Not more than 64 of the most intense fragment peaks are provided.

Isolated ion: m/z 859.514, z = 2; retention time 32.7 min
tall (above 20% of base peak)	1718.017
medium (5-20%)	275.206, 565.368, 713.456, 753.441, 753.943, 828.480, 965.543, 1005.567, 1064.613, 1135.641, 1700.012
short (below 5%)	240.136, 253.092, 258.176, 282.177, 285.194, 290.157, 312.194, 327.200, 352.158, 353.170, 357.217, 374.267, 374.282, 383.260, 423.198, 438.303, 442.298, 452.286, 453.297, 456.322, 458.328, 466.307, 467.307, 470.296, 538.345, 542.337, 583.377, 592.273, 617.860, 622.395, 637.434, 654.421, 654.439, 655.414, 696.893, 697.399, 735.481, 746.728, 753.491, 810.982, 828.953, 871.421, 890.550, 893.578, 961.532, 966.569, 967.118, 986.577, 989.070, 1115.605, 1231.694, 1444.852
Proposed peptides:
1) VILGTVAVHDPELVKK (0.99)
Elemental formula: C79H136N20O22 | Calculated mass: 1717.0138 Da | Share of listed intensity explained: 71% | Bonds covered: 11 of 15 | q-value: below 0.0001 | Protein match: 1-(5-phosphoribosyl)-5-[(5-phosphoribosylamino)methylideneamino] imidazole-4-carboxamide isomerase (hisA, Q9A230) | Residues: 100-115 | Measured neutral mass: 1717.013 Da | Stretches of unproven order: V1-I2, P11-L13
Annotated peaks: y2 +KK at 275.206; y3 +V at 374.282; y6 +PEL at 713.456; y7 +D at 828.480; y8 +H at 965.543; y9 +V at 1064.613; y10 +A at 1135.641; y11++ +V at 617.860; y13++ +GT at 696.893; y14++ +L at 753.441; b4 at 383.260; b6 +TV at 583.377; b7 +A at 654.421; b8 +V at 753.491; b9 +H at 890.550; b10 +D at 1005.567; b5-H2O at 466.307; b6-H2O at 565.368; b8-H2O at 735.481; precursor at 1718.017; AVHD internal at 423.198; ELVK internal at 470.296; y13++ isotope at 697.399; y14++ isotope at 753.943

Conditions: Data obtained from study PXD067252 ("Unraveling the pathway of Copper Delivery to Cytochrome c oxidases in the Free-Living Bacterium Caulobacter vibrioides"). This sample is of Caulobacter vibrioides NA1000 origin. Experimental condition: strain: NA1000; material: whole cells. Proteins were subjected to digestion with trypsin. These spectra were measured on timsTOF Pro.